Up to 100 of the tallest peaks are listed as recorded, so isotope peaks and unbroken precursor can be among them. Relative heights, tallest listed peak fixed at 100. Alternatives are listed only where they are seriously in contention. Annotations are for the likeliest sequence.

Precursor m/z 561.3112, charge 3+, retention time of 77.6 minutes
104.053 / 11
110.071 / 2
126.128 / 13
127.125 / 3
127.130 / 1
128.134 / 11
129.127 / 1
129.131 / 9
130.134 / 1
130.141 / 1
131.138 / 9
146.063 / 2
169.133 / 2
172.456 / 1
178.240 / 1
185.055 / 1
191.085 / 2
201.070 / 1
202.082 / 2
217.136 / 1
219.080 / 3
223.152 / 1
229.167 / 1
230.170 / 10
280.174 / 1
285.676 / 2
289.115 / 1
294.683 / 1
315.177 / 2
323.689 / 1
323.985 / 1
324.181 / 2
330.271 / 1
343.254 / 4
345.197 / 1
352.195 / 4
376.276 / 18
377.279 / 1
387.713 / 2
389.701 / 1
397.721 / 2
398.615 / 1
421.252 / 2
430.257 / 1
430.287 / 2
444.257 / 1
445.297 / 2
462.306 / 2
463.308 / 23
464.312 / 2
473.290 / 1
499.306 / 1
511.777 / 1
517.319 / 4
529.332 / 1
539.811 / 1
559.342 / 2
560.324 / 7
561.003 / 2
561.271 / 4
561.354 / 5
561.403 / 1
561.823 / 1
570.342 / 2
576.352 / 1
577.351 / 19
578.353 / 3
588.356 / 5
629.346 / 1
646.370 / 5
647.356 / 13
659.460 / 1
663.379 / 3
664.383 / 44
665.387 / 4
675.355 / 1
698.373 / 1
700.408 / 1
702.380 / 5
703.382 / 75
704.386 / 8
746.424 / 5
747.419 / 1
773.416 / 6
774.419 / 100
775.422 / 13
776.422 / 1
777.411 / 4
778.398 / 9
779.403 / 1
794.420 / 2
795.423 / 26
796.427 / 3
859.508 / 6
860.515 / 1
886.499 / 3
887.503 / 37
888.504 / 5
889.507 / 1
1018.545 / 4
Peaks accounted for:
m/z 774.419: b6
m/z 703.382: b5
m/z 664.383: y4
m/z 887.503: b7
m/z 795.423: y5
m/z 463.308: y2
m/z 577.351: y3
m/z 376.276: y1
m/z 647.356: y4-NH3
m/z 126.128: reporter
m/z 775.422: b6 13C
m/z 104.053: imm(M)
m/z 128.134: reporter
m/z 230.170: intact tag
m/z 129.131: reporter
m/z 778.398: y5-NH3
m/z 131.138: reporter
m/z 704.386: b5 13C
m/z 859.508: a7
m/z 746.424: a6
m/z 588.356: b4
m/z 888.504: b7 13C
m/z 646.370: y4-H2O
m/z 777.411: y5-H2O
m/z 517.319: b3
m/z 665.387: y4 13C
m/z 343.254: b1
m/z 1018.545: b8
m/z 796.427: y5 13C
m/z 219.080: MS internal
m/z 578.353: y3 13C
m/z 127.125: reporter
m/z 324.181: y4-NH3++
m/z 202.082: SN internal
m/z 464.312: y2 13C
m/z 430.287: b2
m/z 191.085: MS-CO internal
m/z 445.297: y2-H2O
m/z 559.342: y3-H2O
m/z 570.342: b4-H2O
m/z 377.279: y1 13C
m/z 323.689: y4-H2O++
m/z 127.130: reporter
m/z 860.515: a7 13C
m/z 499.306: b3-H2O
m/z 223.152: y2-H2O++
m/z 389.701: y5-NH3++
m/z 280.174: y3-H2O++
m/z 776.422: b6 13C2
m/z 779.403: y5-NH3 13C
m/z 130.134: reporter
m/z 889.507: b7 13C2
m/z 129.127: reporter
m/z 289.115: SNS internal
m/z 201.070: MS-H2O internal
m/z 130.141: reporter
Sequence: [+229.1629]-LSSADAIMSNSK[+229.1629]
Match confidence: 99%
Modified residues: a TMT 6/10/11-plex tag on the N-terminus and a TMT 6/10/11-plex tag on K12
Mass error: -0.3 ppm
Bond coverage: 11 of 11
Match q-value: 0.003
From protein: Globin A1 (GLNA1, M3WVZ4)
Position in protein: 49-60
Organism: Felis catus
Neutral mass: 1680.912 Da
Termini: one end was not made by the enzyme
Stretches of unproven order: none

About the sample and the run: Sampled organism(s): Felis catus. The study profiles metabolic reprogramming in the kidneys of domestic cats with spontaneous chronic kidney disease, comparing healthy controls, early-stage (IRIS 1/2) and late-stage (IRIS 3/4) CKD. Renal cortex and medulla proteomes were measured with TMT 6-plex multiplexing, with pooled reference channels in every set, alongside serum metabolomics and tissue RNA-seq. Sample details: material: kidney medulla. Protease: trypsin. What were the spectra measured on? Orbitrap Fusion Lumos.